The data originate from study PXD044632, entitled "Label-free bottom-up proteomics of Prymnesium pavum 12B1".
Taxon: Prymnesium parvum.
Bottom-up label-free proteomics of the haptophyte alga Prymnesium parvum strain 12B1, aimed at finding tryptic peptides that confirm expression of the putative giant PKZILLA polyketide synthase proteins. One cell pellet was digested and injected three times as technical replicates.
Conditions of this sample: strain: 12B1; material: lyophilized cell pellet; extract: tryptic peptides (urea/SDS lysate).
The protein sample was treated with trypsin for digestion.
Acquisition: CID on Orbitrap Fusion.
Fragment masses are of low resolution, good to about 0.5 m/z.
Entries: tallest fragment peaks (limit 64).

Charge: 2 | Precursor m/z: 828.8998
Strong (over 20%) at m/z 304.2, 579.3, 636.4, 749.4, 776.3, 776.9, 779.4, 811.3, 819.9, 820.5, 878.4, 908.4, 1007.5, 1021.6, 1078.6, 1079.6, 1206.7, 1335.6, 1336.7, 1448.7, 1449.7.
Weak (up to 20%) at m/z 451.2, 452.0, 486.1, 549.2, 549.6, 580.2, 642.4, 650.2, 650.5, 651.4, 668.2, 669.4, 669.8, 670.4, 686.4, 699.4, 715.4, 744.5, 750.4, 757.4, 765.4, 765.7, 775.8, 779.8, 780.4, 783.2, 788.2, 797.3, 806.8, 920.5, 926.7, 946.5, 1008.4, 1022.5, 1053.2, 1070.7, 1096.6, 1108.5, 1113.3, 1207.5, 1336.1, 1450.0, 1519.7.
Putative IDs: {"HALEQAEELSC(+57.02)TLR": 0.99}
Modifications: carbamidomethylation on C11 | Calculated monoisotopic mass: 1655.7937 Da | Precursor mass error: -5.2 ppm | Bond coverage: 10 of 13 | Protein: magnesium chelatase (AB1Y20_016567, A0AB34ICV3) | Position in protein: 1146-1159 | Species: Prymnesium parvum | Precursor neutral mass: 1655.785 Da | Residues whose order the peaks leave open: C11-R14
What each peak is: [(549.2, "y4"), (636.4, "y5"), (749.4, "y6"), (878.4, "y7"), (1007.5, "y8"), (1078.6, "y9"), (1206.7, "y10"), (1335.6, "y11"), (1448.7, "y12"), (1519.7, "y13"), (451.2, "b4"), (579.3, "b5"), (650.2, "b6"), (779.4, "b7"), (908.4, "b8"), (1021.6, "b9"), (1108.5, "b10"), (304.2, "b3-H2O"), (819.9, "p-H2O^2+"), (580.2, "b5 isotope"), (750.4, "y6 isotope"), (1008.4, "y8 isotope"), (1022.5, "b9 isotope"), (1079.6, "y9 isotope"), (1207.5, "y10 isotope"), (1449.7, "y12 isotope")]